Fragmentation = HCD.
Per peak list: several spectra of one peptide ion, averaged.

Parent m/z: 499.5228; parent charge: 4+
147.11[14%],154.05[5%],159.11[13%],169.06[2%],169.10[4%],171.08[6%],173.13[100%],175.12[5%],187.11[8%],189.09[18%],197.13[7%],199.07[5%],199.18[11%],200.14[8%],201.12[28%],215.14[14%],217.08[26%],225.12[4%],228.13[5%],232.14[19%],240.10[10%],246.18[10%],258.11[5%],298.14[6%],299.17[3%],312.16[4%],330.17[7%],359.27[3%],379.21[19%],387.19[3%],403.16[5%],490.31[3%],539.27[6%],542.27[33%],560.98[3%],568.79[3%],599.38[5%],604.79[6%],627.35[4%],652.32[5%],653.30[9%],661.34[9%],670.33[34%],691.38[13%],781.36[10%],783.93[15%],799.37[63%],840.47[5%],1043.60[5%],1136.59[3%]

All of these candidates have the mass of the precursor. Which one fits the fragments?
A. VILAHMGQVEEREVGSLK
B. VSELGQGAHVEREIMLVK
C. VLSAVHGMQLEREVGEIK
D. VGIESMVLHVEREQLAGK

VSELGQGAHVEREIMLVK, labeled B. b and y ions matched to peaks: 1 for A, 9 for B, 3 for C and 1 for D.

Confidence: 99%
Annotation:
ion	m/z
y1	147.11
a2	159.11
b2-H2O	169.10
b2	187.11
y2	246.18
b3-H2O	298.14
y3	359.27
y4	490.31
y10++	627.35
y12++	691.38
y14++	783.93
y15++	840.47